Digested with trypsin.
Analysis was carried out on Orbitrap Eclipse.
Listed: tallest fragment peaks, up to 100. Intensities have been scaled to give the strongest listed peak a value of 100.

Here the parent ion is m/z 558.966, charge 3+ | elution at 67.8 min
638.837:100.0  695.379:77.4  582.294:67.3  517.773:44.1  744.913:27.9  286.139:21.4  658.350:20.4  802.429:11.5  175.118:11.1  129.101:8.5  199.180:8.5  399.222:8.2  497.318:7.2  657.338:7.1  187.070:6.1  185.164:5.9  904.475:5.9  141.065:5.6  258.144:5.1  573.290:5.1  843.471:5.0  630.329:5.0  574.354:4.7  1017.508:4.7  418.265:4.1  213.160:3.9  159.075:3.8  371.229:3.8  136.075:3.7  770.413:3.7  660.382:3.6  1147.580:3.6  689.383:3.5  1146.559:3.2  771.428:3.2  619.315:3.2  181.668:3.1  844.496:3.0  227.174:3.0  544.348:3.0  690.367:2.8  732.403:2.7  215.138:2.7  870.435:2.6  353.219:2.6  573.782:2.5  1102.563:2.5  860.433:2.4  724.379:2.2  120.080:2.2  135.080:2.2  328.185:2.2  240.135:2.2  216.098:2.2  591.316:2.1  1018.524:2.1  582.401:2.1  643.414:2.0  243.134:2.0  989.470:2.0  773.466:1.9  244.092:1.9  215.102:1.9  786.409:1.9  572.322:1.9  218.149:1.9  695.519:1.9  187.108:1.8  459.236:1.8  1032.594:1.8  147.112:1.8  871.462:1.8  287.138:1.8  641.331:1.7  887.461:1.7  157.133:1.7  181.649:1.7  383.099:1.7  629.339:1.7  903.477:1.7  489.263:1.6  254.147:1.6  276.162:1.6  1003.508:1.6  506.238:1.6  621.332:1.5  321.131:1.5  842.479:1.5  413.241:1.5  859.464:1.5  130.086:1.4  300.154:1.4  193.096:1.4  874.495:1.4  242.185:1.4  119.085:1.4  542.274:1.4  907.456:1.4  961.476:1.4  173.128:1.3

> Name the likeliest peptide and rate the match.
ADVLIEGYRPGVTER
How sure: high, 99%

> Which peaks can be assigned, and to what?
imm Y (136.08), a2 (159.08), y1 (175.12), internal VL-CO (185.16), b2 (187.07), internal DV-CO (187.11), internal VL (213.16), internal DV (215.10), internal IE-CO (215.14), internal IE (243.13), a3 (258.14), b3 (286.14), y2-NH3 (287.14), internal IEG (300.15), internal DVL (328.19), b4 (399.22), internal LIEG (413.24), y8^2 (489.26), internal EGYR (506.24), y9^2 (517.77), y10-H2O^2 (573.29), y10-NH3^2 (573.78), y10^2 (582.29), y11-NH3^2 (630.33), y11^2 (638.84), y6-NH3 (641.33), y6 (658.35), y12^2 (695.38), y13^2 (744.91), y14^2 (802.43), y9-NH3 (1017.51), y10-NH3 (1146.56)
Likely also present: ILSGGVDSTALYPPKR/3 at m/z 558.65, with b2 (227.17), b4 (371.23), y4 (497.32), y5 (660.38), y6 (773.47)